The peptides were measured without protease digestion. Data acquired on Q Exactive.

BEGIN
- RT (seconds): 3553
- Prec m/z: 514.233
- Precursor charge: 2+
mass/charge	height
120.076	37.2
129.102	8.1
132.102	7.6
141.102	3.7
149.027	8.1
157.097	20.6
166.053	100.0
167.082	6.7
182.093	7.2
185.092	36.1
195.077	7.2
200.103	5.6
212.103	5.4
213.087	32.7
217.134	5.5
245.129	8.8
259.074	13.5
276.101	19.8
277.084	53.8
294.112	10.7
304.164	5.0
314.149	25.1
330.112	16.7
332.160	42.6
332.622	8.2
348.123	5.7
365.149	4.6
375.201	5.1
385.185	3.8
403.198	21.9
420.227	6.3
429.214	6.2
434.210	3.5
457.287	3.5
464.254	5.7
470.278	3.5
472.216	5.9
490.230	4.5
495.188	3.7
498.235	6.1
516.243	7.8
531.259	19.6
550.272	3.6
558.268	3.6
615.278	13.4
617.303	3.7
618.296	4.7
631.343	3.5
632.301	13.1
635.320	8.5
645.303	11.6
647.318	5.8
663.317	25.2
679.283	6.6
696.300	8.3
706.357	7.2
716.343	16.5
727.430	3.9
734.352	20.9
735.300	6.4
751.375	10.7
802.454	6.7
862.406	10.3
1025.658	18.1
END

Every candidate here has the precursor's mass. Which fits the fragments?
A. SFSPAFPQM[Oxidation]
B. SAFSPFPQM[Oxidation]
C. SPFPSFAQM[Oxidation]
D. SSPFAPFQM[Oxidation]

C
Matching the b and y ions to the spectrum gives 5 for A, 5 for B, 11 for C and 5 for D.

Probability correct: 99%
Matched peaks: {"a2": 157.097, "y1": 166.053, "b2-18": 167.082, "b2": 185.092, "internal AQ": 200.103, "internal PF-28": 217.134, "internal PF": 245.129, "y2-18": 276.101, "y2-17": 277.084, "y2": 294.112, "a3": 304.164, "b3-18": 314.149, "b3": 332.160, "y3-17": 348.123, "y3": 365.149, "internal PSFA": 403.198, "b4": 429.214, "y4-17": 495.188, "b5-18": 498.235, "b5": 516.243, "internal PSFAQ": 531.259, "y6-64": 632.301, "a6": 635.320, "b6-18": 645.303, "internal PFPSFA": 647.318, "b6": 663.317, "y6-17": 679.283, "y6": 696.300, "a7": 706.357, "b7-18": 716.343, "b7": 734.352, "b8": 862.406}